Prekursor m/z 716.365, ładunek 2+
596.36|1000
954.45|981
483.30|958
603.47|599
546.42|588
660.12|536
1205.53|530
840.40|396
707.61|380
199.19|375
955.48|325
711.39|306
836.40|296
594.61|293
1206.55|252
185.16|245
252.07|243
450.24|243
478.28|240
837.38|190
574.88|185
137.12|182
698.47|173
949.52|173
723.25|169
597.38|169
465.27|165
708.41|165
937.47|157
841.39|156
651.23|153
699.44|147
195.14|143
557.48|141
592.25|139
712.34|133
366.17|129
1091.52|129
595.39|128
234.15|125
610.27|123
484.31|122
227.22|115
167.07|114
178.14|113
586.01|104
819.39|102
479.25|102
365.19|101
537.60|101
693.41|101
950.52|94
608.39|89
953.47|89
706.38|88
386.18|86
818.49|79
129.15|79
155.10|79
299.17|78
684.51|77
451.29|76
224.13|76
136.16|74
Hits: {"LLGGHNEDLPSNR[Label:13C(6)15N(4)]": "99%"}
Molecular formula: C53[13C]6H96N16[15N]4O21; Matched intensity: 76%; Bond coverage: 12 of 12; Source protein: BUD13 homolog (BUD13, Q9BRD0); Residues whose order the peaks leave open: none
Marked peaks: {"596.36": "y5", "954.45": "y8", "483.30": "y4", "603.47": "y11^2", "546.42": "y9^2", "660.12": "y12^2", "1205.53": "y11", "840.40": "y7", "707.61": "p-H2O^2", "199.19": "a2", "955.48": "y8 13C", "711.39": "y6", "836.40": "b8", "1206.55": "y11 13C", "185.16": "y1", "450.24": "a5", "478.28": "b5", "837.38": "b8 13C", "574.88": "y10^2", "949.52": "b9", "597.38": "y5 13C", "465.27": "y4-H2O", "937.47": "y8-NH3", "841.39": "y7 13C", "592.25": "b6", "712.34": "y6 13C", "1091.52": "y9", "484.31": "y4 13C", "227.22": "b2", "167.07": "y1-H2O", "819.39": "b8-NH3", "479.25": "b5 13C", "693.41": "y6-H2O or a7", "950.52": "b9 13C", "386.18": "y3", "818.49": "b8-H2O", "299.17": "y2"}

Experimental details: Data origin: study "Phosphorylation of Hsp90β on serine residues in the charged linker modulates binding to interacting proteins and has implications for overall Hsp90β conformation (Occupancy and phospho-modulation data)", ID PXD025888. The sample under study is from Homo sapiens. The measurements were made on Orbitrap Fusion. MS2 resolution: low (0.5 m/z tolerance).